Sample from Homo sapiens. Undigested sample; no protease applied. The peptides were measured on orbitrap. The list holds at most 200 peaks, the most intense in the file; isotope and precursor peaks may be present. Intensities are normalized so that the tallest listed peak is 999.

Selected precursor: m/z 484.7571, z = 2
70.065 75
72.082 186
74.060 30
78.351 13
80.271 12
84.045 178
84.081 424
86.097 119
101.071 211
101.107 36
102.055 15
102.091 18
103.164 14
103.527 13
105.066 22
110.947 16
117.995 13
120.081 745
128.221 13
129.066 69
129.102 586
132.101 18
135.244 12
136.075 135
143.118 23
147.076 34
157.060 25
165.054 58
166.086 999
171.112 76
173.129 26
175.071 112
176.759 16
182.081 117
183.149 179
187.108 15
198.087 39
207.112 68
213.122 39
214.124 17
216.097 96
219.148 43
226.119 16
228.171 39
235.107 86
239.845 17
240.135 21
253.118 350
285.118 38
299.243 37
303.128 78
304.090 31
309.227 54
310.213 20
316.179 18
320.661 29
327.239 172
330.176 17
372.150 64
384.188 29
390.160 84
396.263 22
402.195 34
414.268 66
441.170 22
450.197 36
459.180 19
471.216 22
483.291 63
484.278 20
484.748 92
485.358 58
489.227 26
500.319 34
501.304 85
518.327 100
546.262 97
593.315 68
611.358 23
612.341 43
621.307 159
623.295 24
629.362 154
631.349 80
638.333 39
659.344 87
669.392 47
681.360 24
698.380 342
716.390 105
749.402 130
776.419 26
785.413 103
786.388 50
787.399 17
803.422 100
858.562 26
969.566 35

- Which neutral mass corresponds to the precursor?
  Neutral mass = 2 × (m/z − 1.00728) = 967.500 Da.

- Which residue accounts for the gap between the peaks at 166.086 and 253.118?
  The gap is 87.032, which matches serine (S), residue mass 87.032.

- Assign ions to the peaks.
  imm(V) = 72.082 | imm(Q-17) = 84.045 | imm(K-17) = 84.081 | imm(Q) = 101.071 | a(1) = 101.107 | imm(F) = 120.081 | SS-28 internal = 147.076 | SS-18 internal = 157.060 | y(1) = 166.086 | SS internal = 175.071 | VS internal = 187.108 | SQ-18 internal = 198.087 | SQ internal = 216.097 | b(2) = 228.171 | y(2)-18 = 235.107 | y(2) = 253.118 | SSQ-18 internal = 285.118 | a(3) = 299.243 | SSQ internal = 303.128 | b(3)-18 = 309.227 | b(3)-17 = 310.213 | b(3) = 327.239 | SSQS internal = 390.160 | b(4)-18 = 396.263 | VSSQ internal = 402.195 | b(4) = 414.268 | y(4)-18 = 450.197 | b(5) = 501.304 | b(6) = 629.362 | b(7)-18 = 698.380 | b(7) = 716.390 | b(8)-18 = 785.413 | b(8) = 803.422

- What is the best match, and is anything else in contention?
  KVVSSQSSF (firm)

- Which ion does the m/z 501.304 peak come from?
  The ion b(5) accounts for m/z 501.304: the first 5 residues (KVVSS), charge 1+.